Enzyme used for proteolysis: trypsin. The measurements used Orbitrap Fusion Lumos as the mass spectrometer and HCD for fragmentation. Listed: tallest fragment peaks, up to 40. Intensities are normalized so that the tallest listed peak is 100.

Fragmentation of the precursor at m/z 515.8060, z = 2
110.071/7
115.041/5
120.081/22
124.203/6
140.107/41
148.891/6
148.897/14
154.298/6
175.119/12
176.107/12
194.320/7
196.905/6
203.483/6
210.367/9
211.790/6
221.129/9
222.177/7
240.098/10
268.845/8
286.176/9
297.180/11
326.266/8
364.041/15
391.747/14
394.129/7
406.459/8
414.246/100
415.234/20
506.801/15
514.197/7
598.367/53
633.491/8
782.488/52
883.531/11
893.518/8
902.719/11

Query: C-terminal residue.
R (arginine).

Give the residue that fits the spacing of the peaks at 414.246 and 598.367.
A residue mass of 184.121, that of lysine (K) with propionylation, matches the observed gap of 184.121.

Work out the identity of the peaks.
175.119: y1 +R; 414.246: y4 +PAA; 598.367: y5 +K[Propionyl]; 782.488: y6 +K[Propionyl]; 391.747: y6++; 883.531: y7 +T; 415.234: b3-H2O; 221.129: a2; 506.801: parent-H2O++; 286.176: internal-TK[Propionyl]; 120.081: Imm-F

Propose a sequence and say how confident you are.
1. FTK[Propionyl]K[Propionyl]PAAR, probable, 90%

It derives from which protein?
DNA-directed RNA polymerase subunit Rpo6 (rpoK, A0A060HNC6, Nitrososphaera viennensis), residues 6 to 13.

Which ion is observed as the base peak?
The annotation at m/z 414.246 is y4, which stands for the last 4 residues (PAAR), charge 1+.

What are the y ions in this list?
y1, y4, y5, y6 and y7.